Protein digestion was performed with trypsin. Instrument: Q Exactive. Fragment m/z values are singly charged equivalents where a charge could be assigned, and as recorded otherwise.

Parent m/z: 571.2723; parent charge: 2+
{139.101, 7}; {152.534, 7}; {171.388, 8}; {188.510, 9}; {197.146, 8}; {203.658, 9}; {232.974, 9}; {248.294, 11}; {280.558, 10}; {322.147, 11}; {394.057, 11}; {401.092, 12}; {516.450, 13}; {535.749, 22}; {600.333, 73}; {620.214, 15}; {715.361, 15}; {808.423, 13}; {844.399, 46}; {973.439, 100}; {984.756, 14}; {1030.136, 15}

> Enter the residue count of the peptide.
A total of 10 residues.

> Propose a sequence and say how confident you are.
APEEDPVQEK (confidence 99%)

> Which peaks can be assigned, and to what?
600.333: y5, 715.361: y6, 844.399: y7, 973.439: y8, 535.749: y9++

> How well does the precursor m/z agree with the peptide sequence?
The mass error is +0.1 ppm, as the calculated m/z is 571.2722.

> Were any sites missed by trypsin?
No, none.

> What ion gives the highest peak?
What appears at m/z 973.439 is y8, namely the last 8 residues (EEDPVQEK), charge 1+.

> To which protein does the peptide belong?
Protein TIC110, chloroplastic (TIC110, Q8LPR9), residues 661 to 670 (not unique: other genes encoding it, 3).